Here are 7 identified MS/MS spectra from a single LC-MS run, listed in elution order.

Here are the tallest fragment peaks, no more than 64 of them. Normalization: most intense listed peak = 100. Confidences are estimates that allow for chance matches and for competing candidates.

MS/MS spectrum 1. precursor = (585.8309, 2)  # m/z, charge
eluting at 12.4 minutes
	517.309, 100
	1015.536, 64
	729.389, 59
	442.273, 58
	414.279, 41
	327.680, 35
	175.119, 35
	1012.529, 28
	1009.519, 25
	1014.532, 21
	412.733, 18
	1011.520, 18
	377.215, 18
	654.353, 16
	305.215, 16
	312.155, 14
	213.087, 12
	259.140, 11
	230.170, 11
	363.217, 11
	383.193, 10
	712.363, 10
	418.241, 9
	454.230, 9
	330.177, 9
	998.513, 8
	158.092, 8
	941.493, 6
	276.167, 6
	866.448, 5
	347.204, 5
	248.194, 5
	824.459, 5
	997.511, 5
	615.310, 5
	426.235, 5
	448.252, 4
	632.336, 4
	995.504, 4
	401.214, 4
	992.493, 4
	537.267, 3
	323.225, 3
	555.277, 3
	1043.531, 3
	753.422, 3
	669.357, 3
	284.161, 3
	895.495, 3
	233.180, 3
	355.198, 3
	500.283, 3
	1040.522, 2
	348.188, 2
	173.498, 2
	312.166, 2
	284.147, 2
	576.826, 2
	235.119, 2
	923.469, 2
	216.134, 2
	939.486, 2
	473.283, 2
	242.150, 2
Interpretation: (+304.21)-HPDVAATR
Confidence: 0.99
Precursor error: -0.4 ppm | Share of listed intensity explained: 63% | Bond coverage: 7 of 7 | Order not shown by the fragments: none
What each peak is:
	517.309, 100 [y5]
	1015.536, 64 [?]
	729.389, 59 [y7]
	442.273, 58 [b1]
	414.279, 41 [a1]
	327.680, 35 [?]
	175.119, 35 [y1]
	1012.529, 28 [?]
	1009.519, 25 [?]
	1014.532, 21 [?]
	412.733, 18 [b5 2+]
	1011.520, 18 [?]
	377.215, 18 [b4 2+]
	654.353, 16 [b3]
	305.215, 16 [tag ion]
	312.155, 14 [internal-PDV]
	213.087, 12 [internal-PD]
	259.140, 11 [y2-NH3]
	230.170, 11 [?]
	363.217, 11 [?]
	383.193, 10 [internal-PDVA]
	712.363, 10 [y7-NH3]
	418.241, 9 [y4]
	454.230, 9 [internal-PDVAA]
	330.177, 9 [y3-NH3]
	998.513, 8 [?]
	158.092, 8 [y1-NH3]
	941.493, 6 [?]
	276.167, 6 [y2]
	866.448, 5 [?]
	347.204, 5 [y3]
	248.194, 5 [?]
	824.459, 5 [b5]
	997.511, 5 [?]
	615.310, 5 [y6-NH3]
	426.235, 5 [?]
	448.252, 4 [b6 2+]
	632.336, 4 [y6]
	995.504, 4 [?]
	401.214, 4 [y4-NH3]
	992.493, 4 [?]
	537.267, 3 [?]
	323.225, 3 [?]
	555.277, 3 [internal-PDVAAT]
	1043.531, 3 [?]
	753.422, 3 [b4]
	669.357, 3 [?]
	284.161, 3 [?]
	895.495, 3 [b6]
	233.180, 3 [?]
	355.198, 3 [?]
	500.283, 3 [y5-NH3]
	1040.522, 2 [?]
	348.188, 2 [?]
	173.498, 2 [?]
	312.166, 2 [?]
	284.147, 2 [?]
	576.826, 2 [parent-H2O 2+]
	235.119, 2 [?]
	923.469, 2 [?]
	216.134, 2 [?]
	939.486, 2 [?]
	473.283, 2 [?]
	242.150, 2 [internal-VAA]

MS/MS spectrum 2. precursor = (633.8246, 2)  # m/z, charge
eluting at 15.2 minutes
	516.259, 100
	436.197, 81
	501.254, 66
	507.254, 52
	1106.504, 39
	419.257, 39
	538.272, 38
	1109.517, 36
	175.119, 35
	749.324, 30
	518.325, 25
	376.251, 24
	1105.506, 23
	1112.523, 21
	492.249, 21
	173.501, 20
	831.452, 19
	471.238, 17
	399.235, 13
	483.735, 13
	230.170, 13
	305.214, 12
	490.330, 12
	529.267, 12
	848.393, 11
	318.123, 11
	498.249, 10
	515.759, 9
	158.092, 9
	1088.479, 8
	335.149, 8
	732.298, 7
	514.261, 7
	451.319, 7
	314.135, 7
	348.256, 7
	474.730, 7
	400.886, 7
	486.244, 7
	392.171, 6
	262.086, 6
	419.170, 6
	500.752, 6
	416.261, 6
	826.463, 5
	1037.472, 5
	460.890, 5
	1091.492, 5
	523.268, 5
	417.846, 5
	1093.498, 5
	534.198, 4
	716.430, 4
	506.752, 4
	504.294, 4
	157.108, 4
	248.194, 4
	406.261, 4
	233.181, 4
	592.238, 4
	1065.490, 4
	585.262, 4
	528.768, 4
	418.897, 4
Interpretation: (+304.21)-NVPTDTC(+57.02)R
Confidence: 0.99
Precursor error: -1.0 ppm | Share of listed intensity explained: 33% | Bond coverage: 6 of 7 | From protein: E3 ubiquitin-protein ligase RNF34 (Rnf34, Q6AYH3) | Order not shown by the fragments: P3-T4
What each peak is:
	516.259, 100 [?]
	436.197, 81 [y3]
	501.254, 66 [?]
	507.254, 52 [?]
	1106.504, 39 [?]
	419.257, 39 [b1]
	538.272, 38 [?]
	1109.517, 36 [?]
	175.119, 35 [y1]
	749.324, 30 [y6]
	518.325, 25 [b2]
	376.251, 24 [?]
	1105.506, 23 [?]
	1112.523, 21 [?]
	492.249, 21 [?]
	173.501, 20 [?]
	831.452, 19 [b5]
	471.238, 17 [?]
	399.235, 13 [?]
	483.735, 13 [?]
	230.170, 13 [?]
	305.214, 12 [tag ion]
	490.330, 12 [a2]
	529.267, 12 [?]
	848.393, 11 [y7]
	318.123, 11 [y2-NH3]
	498.249, 10 [?]
	515.759, 9 [?]
	158.092, 9 [y1-NH3]
	1088.479, 8 [?]
	335.149, 8 [y2]
	732.298, 7 [y6-NH3]
	514.261, 7 [?]
	451.319, 7 [?]
	314.135, 7 [internal-PTD]
	348.256, 7 [?]
	474.730, 7 [?]
	400.886, 7 [?]
	486.244, 7 [?]
	392.171, 6 [?]
	262.086, 6 [?]
	419.170, 6 [y3-NH3]
	500.752, 6 [?]
	416.261, 6 [?]
	826.463, 5 [?]
	1037.472, 5 [?]
	460.890, 5 [?]
	1091.492, 5 [?]
	523.268, 5 [?]
	417.846, 5 [?]
	1093.498, 5 [?]
	534.198, 4 [y4-NH3]
	716.430, 4 [b4]
	506.752, 4 [?]
	504.294, 4 [?]
	157.108, 4 [y1-H2O]
	248.194, 4 [?]
	406.261, 4 [?]
	233.181, 4 [?]
	592.238, 4 [?]
	1065.490, 4 [?]
	585.262, 4 [?]
	528.768, 4 [?]
	418.897, 4 [?]

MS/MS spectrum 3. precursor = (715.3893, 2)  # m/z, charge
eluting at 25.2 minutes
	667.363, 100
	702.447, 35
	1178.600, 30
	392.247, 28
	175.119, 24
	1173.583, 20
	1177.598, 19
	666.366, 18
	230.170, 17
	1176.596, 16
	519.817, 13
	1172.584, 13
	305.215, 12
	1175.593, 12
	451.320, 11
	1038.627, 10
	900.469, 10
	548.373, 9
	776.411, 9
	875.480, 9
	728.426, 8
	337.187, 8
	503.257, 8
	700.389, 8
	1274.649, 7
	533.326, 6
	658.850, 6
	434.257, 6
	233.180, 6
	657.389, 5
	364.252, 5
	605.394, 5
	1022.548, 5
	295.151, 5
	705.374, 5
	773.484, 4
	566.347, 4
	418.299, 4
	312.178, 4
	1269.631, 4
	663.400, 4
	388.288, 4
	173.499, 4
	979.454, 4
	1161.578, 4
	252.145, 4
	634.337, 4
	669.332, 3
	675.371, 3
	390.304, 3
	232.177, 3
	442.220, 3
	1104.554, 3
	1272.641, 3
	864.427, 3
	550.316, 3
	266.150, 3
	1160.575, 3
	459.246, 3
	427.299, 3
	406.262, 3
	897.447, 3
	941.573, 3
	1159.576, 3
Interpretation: (+304.21)-LDESDDK(+304.21)
Confidence: 0.90
Precursor error: +3.3 ppm | Share of listed intensity explained: 8% | Bond coverage: 4 of 6 | From protein: PTPRF interacting protein alpha 2 (Ppfia2, A0A8I6AM56) | Order not shown by the fragments: E3-D5
What each peak is:
	667.363, 100 [?]
	702.447, 35 [?]
	1178.600, 30 [?]
	392.247, 28 [?]
	175.119, 24 [?]
	1173.583, 20 [?]
	1177.598, 19 [?]
	666.366, 18 [?]
	230.170, 17 [?]
	1176.596, 16 [?]
	519.817, 13 [?]
	1172.584, 13 [?]
	305.215, 12 [tag ion]
	1175.593, 12 [?]
	451.320, 11 [y1]
	1038.627, 10 [?]
	900.469, 10 [?]
	548.373, 9 [?]
	776.411, 9 [?]
	875.480, 9 [?]
	728.426, 8 [?]
	337.187, 8 [?]
	503.257, 8 [?]
	700.389, 8 [?]
	1274.649, 7 [?]
	533.326, 6 [b2]
	658.850, 6 [?]
	434.257, 6 [?]
	233.180, 6 [?]
	657.389, 5 [?]
	364.252, 5 [?]
	605.394, 5 [?]
	1022.548, 5 [?]
	295.151, 5 [?]
	705.374, 5 [?]
	773.484, 4 [?]
	566.347, 4 [y2]
	418.299, 4 [b1]
	312.178, 4 [?]
	1269.631, 4 [?]
	663.400, 4 [?]
	388.288, 4 [?]
	173.499, 4 [?]
	979.454, 4 [b6]
	1161.578, 4 [?]
	252.145, 4 [?]
	634.337, 4 [?]
	669.332, 3 [?]
	675.371, 3 [?]
	390.304, 3 [a1]
	232.177, 3 [?]
	442.220, 3 [?]
	1104.554, 3 [?]
	1272.641, 3 [?]
	864.427, 3 [b5]
	550.316, 3 [?]
	266.150, 3 [?]
	1160.575, 3 [?]
	459.246, 3 [?]
	427.299, 3 [?]
	406.262, 3 [?]
	897.447, 3 [y5]
	941.573, 3 [?]
	1159.576, 3 [?]

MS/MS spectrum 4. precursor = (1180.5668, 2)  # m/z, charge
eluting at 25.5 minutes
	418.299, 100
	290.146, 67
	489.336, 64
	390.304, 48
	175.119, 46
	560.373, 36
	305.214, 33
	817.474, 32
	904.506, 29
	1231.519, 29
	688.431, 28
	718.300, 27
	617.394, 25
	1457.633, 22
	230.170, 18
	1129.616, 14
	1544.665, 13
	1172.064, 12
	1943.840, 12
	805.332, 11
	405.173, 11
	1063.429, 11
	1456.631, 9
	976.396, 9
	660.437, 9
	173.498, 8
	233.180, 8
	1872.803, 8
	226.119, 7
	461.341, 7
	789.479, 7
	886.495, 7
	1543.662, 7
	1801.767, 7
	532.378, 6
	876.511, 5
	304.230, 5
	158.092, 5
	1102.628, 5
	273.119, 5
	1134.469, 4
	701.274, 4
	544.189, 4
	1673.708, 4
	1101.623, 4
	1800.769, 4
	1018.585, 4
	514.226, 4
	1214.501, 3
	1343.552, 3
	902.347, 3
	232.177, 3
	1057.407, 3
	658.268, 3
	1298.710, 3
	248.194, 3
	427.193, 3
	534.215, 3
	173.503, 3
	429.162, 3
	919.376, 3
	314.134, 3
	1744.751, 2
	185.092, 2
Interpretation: (+304.21)-LAAGAESPQPASGNSPSEDDR
Confidence: 0.99
Precursor error: -0.9 ppm | Share of listed intensity explained: 87% | Bond coverage: 18 of 20 | From protein: Protein kinase C epsilon type (Prkce, P09216) | Order not shown by the fragments: P8-Q9, P16-S17
What each peak is:
	418.299, 100 [b1]
	290.146, 67 [y2]
	489.336, 64 [b2]
	390.304, 48 [a1]
	175.119, 46 [y1]
	560.373, 36 [b3]
	305.214, 33 [tag ion]
	817.474, 32 [b6]
	904.506, 29 [b7]
	1231.519, 29 [y12]
	688.431, 28 [b5]
	718.300, 27 [y6]
	617.394, 25 [b4]
	1457.633, 22 [?]
	230.170, 18 [?]
	1129.616, 14 [b9]
	1544.665, 13 [y15 M+1]
	1172.064, 12 [parent-NH3 2+]
	1943.840, 12 [?]
	805.332, 11 [y7]
	405.173, 11 [y3]
	1063.429, 11 [y10]
	1456.631, 9 [y14]
	976.396, 9 [y9]
	660.437, 9 [a5]
	173.498, 8 [?]
	233.180, 8 [?]
	1872.803, 8 [?]
	226.119, 7 [internal-PQ]
	461.341, 7 [a2]
	789.479, 7 [a6]
	886.495, 7 [b7-H2O]
	1543.662, 7 [y15]
	1801.767, 7 [y18 M+1]
	532.378, 6 [a3]
	876.511, 5 [a7]
	304.230, 5 [?]
	158.092, 5 [y1-NH3]
	1102.628, 5 [a9 M+1]
	273.119, 5 [y2-NH3]
	1134.469, 4 [y11]
	701.274, 4 [y6-NH3]
	544.189, 4 [internal-PSEDD]
	1673.708, 4 [?]
	1101.623, 4 [a9]
	1800.769, 4 [y18]
	1018.585, 4 [?]
	514.226, 4 [internal-PASGNS]
	1214.501, 3 [y12-NH3]
	1343.552, 3 [?]
	902.347, 3 [y8-NH3]
	232.177, 3 [?]
	1057.407, 3 [?]
	658.268, 3 [?]
	1298.710, 3 [?]
	248.194, 3 [?]
	427.193, 3 [internal-PASGN]
	534.215, 3 [y4]
	173.503, 3 [?]
	429.162, 3 [internal-PSED]
	919.376, 3 [y8]
	314.134, 3 [internal-ESP]
	1744.751, 2 [?]
	185.092, 2 [internal-SP]

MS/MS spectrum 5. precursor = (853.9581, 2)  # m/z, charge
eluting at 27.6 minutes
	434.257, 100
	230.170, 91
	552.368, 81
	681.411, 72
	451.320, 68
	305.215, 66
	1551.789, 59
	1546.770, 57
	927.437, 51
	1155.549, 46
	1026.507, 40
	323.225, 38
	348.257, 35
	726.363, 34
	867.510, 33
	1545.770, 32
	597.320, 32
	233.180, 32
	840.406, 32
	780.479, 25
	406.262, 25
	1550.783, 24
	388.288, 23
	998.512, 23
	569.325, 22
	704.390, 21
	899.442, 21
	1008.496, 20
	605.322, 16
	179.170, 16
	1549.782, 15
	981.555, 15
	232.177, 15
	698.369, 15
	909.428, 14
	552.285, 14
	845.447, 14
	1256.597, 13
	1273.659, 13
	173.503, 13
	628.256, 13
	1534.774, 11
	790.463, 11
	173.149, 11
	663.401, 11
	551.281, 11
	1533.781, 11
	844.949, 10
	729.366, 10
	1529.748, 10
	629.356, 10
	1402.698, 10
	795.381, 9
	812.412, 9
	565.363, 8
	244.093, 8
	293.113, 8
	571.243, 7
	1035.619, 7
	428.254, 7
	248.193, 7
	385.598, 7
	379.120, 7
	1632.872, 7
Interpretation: (+304.21)-EYENSVETK(+304.21)
Confidence: 0.99
Precursor error: -0.2 ppm | Share of listed intensity explained: 58% | Bond coverage: 8 of 8 | From protein: S-phase cyclin A-associated protein in the ER (Scaper, A0ABK0M1U7) | Order not shown by the fragments: none
What each peak is:
	434.257, 100 [b1]
	230.170, 91 [?]
	552.368, 81 [y2]
	681.411, 72 [y3]
	451.320, 68 [y1]
	305.215, 66 [tag ion]
	1551.789, 59 [?]
	1546.770, 57 [?]
	927.437, 51 [b5]
	1155.549, 46 [b7]
	1026.507, 40 [b6]
	323.225, 38 [?]
	348.257, 35 [?]
	726.363, 34 [b3]
	867.510, 33 [y5]
	1545.770, 32 [?]
	597.320, 32 [b2]
	233.180, 32 [?]
	840.406, 32 [b4]
	780.479, 25 [y4]
	406.262, 25 [a1]
	1550.783, 24 [?]
	388.288, 23 [?]
	998.512, 23 [a6]
	569.325, 22 [a2]
	704.390, 21 [?]
	899.442, 21 [a5]
	1008.496, 20 [b6-H2O]
	605.322, 16 [?]
	179.170, 16 [?]
	1549.782, 15 [?]
	981.555, 15 [y6]
	232.177, 15 [?]
	698.369, 15 [a3]
	909.428, 14 [b5-H2O]
	552.285, 14 [?]
	845.447, 14 [parent-NH3 2+]
	1256.597, 13 [b8]
	1273.659, 13 [y8]
	173.503, 13 [?]
	628.256, 13 [?]
	1534.774, 11 [?]
	790.463, 11 [?]
	173.149, 11 [?]
	663.401, 11 [y3-H2O]
	551.281, 11 [?]
	1533.781, 11 [?]
	844.949, 10 [parent-H2O 2+]
	729.366, 10 [?]
	1529.748, 10 [?]
	629.356, 10 [?]
	1402.698, 10 [?]
	795.381, 9 [?]
	812.412, 9 [a4]
	565.363, 8 [?]
	244.093, 8 [internal-EN]
	293.113, 8 [internal-YE]
	571.243, 7 [?]
	1035.619, 7 [?]
	428.254, 7 [?]
	248.193, 7 [?]
	385.598, 7 [?]
	379.120, 7 [?]
	1632.872, 7 [?]

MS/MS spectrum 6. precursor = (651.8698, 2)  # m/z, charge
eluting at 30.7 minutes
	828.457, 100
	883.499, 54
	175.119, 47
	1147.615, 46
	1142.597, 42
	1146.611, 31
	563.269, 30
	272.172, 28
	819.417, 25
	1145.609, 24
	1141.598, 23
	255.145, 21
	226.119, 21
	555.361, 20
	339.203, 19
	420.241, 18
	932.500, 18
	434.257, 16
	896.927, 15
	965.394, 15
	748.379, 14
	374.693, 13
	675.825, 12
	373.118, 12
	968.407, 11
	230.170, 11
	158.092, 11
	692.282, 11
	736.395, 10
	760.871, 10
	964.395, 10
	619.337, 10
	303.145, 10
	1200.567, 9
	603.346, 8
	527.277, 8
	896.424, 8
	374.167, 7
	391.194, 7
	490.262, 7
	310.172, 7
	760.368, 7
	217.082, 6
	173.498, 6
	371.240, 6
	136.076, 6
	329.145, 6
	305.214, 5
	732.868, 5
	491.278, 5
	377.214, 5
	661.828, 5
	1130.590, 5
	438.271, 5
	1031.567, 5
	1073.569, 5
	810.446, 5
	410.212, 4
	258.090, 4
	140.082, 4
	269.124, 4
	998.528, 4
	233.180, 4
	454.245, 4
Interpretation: (+304.21)-DAQEALVPR
Confidence: 0.99
Precursor error: -1.0 ppm | Share of listed intensity explained: 31% | Bond coverage: 8 of 8 | Order not shown by the fragments: none
What each peak is:
	828.457, 100 [?]
	883.499, 54 [y8]
	175.119, 47 [y1]
	1147.615, 46 [?]
	1142.597, 42 [?]
	1146.611, 31 [?]
	563.269, 30 [?]
	272.172, 28 [y2]
	819.417, 25 [b5]
	1145.609, 24 [?]
	1141.598, 23 [?]
	255.145, 21 [y2-NH3]
	226.119, 21 [?]
	555.361, 20 [y5]
	339.203, 19 [?]
	420.241, 18 [b1]
	932.500, 18 [b6]
	434.257, 16 [?]
	896.927, 15 [?]
	965.394, 15 [?]
	748.379, 14 [b4]
	374.693, 13 [?]
	675.825, 12 [?]
	373.118, 12 [?]
	968.407, 11 [?]
	230.170, 11 [?]
	158.092, 11 [y1-NH3]
	692.282, 11 [?]
	736.395, 10 [?]
	760.871, 10 [?]
	964.395, 10 [?]
	619.337, 10 [b3]
	303.145, 10 [?]
	1200.567, 9 [?]
	603.346, 8 [?]
	527.277, 8 [?]
	896.424, 8 [?]
	374.167, 7 [?]
	391.194, 7 [?]
	490.262, 7 [?]
	310.172, 7 [?]
	760.368, 7 [?]
	217.082, 6 [?]
	173.498, 6 [?]
	371.240, 6 [y3]
	136.076, 6 [?]
	329.145, 6 [internal-AQE]
	305.214, 5 [tag ion]
	732.868, 5 [?]
	491.278, 5 [b2]
	377.214, 5 [?]
	661.828, 5 [?]
	1130.590, 5 [?]
	438.271, 5 [?]
	1031.567, 5 [b7]
	1073.569, 5 [?]
	810.446, 5 [?]
	410.212, 4 [?]
	258.090, 4 [?]
	140.082, 4 [?]
	269.124, 4 [?]
	998.528, 4 [?]
	233.180, 4 [?]
	454.245, 4 [?]
Likely also present: (+304.21)-EYRPC(+57.02)DPQLVSER, charge 3, m/z 651.67; its peaks: y3 at 391.194; y4 at 490.262; y5 at 603.346; y7 at 828.457; y10 at 1200.567

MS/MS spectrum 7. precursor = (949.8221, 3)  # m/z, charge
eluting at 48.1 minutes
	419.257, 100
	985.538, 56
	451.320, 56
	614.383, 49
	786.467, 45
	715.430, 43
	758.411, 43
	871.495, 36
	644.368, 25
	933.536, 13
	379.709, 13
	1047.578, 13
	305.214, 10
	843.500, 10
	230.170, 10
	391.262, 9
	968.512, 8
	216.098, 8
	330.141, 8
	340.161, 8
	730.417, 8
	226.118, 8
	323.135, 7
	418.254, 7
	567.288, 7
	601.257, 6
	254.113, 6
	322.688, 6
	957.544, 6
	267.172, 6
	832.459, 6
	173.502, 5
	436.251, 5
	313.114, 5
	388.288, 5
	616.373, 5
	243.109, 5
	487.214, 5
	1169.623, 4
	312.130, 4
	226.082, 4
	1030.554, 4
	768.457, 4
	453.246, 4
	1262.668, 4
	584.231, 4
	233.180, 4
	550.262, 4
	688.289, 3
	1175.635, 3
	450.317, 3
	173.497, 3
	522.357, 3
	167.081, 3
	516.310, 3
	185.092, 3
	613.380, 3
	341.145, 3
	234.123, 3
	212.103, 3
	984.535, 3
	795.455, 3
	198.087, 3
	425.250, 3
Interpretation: (+304.21)-NPQNINPSSSQNSQNFATYK(+304.21)
Confidence: 0.99
Precursor error: +0.0 ppm | Share of listed intensity explained: 83% | Bond coverage: 15 of 19 | From protein: Glutamate receptor 2 (Gria2, P19491) | Order not shown by the fragments: P7-S8, S9-N12
What each peak is:
	419.257, 100 [b1]
	985.538, 56 [b6]
	451.320, 56 [y1]
	614.383, 49 [y2]
	786.467, 45 [y4]
	715.430, 43 [y3]
	758.411, 43 [b4]
	871.495, 36 [b5]
	644.368, 25 [b3]
	933.536, 13 [y5]
	379.709, 13 [?]
	1047.578, 13 [y6]
	305.214, 10 [tag ion]
	843.500, 10 [a5]
	230.170, 10 [?]
	391.262, 9 [a1]
	968.512, 8 [b6-NH3]
	216.098, 8 [internal-SQ]
	330.141, 8 [internal-SQN]
	340.161, 8 [internal-PQN]
	730.417, 8 [a4]
	226.118, 8 [internal-PQ]
	323.135, 7 [?]
	418.254, 7 [?]
	567.288, 7 [internal-PQNIN]
	601.257, 6 [internal-PSSSQN]
	254.113, 6 [?]
	322.688, 6 [?]
	957.544, 6 [a6]
	267.172, 6 [?]
	832.459, 6 [?]
	173.502, 5 [?]
	436.251, 5 [?]
	313.114, 5 [?]
	388.288, 5 [?]
	616.373, 5 [a3]
	243.109, 5 [internal-QN]
	487.214, 5 [internal-PSSSQ]
	1169.623, 4 [b8]
	312.130, 4 [internal-SQN-H2O]
	226.082, 4 [?]
	1030.554, 4 [y6-NH3]
	768.457, 4 [y4-H2O]
	453.246, 4 [internal-PQNI]
	1262.668, 4 [y8]
	584.231, 4 [?]
	233.180, 4 [?]
	550.262, 4 [?]
	688.289, 3 [?]
	1175.635, 3 [y7]
	450.317, 3 [?]
	173.497, 3 [?]
	522.357, 3 [?]
	167.081, 3 [internal-PS-H2O]
	516.310, 3 [b2]
	185.092, 3 [internal-PS]
	613.380, 3 [?]
	341.145, 3 [?]
	234.123, 3 [?]
	212.103, 3 [internal-NP]
	984.535, 3 [?]
	795.455, 3 [?]
	198.087, 3 [internal-SQ-H2O]
	425.250, 3 [?]

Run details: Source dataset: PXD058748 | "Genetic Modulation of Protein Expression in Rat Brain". The origin of the sample is Rattus norvegicus. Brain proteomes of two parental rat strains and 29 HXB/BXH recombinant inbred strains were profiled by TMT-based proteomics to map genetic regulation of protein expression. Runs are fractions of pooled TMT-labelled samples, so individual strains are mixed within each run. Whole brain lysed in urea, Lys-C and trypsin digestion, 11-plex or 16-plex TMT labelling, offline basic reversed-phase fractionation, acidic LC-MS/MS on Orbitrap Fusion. Conditions of this sample: material: whole brain. Proteins were subjected to digestion with trypsin. The peptide ions were fragmented by HCD; the mass spectrometer was Orbitrap Fusion.